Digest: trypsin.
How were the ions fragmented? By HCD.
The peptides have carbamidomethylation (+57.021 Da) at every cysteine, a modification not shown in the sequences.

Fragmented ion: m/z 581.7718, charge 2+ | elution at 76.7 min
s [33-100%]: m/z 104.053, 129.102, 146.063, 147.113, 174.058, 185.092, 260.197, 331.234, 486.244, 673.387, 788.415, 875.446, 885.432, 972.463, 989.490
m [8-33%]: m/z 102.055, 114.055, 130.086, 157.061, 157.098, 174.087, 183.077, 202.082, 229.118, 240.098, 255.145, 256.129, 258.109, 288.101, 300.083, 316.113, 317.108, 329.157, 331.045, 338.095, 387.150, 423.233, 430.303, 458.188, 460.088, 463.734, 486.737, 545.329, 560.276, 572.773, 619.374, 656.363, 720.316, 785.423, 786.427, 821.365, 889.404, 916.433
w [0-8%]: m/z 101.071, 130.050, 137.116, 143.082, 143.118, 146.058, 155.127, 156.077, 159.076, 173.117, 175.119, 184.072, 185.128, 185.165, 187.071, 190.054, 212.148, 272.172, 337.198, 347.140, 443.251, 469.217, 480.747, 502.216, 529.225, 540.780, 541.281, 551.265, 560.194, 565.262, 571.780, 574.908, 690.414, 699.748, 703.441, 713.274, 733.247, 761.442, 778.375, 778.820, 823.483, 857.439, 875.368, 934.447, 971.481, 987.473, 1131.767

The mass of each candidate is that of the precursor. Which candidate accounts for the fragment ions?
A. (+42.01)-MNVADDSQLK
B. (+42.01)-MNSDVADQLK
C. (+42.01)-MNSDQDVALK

Answer: C

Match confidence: secure
Peak labels: 101.071: immonium Q, 104.053: immonium M, 129.102: y1-H2O, 130.086: y1-NH3, 146.063: a1, 147.113: y1, 174.058: b1, 174.087: int(NS-CO), 184.072: int(NS-H2O), 185.128: int(AL), 202.082: int(NS), 260.197: y2, 288.101: b2, 317.108: int(NSD), 331.234: y3, 337.198: y6 2+, 347.140: a3, 430.303: y4, 458.188: int(DQDV), 486.244: y9-H2O 2+, 486.737: y9-NH3 2+, 545.329: y5, 572.773: precursor-H2O 2+, 656.363: y6-NH3, 673.387: y6, 733.247: b6, 788.415: y7, 857.439: y8-H2O, 875.446: y8, 971.481: y9-H2O, 972.463: y9-NH3, 989.490: y9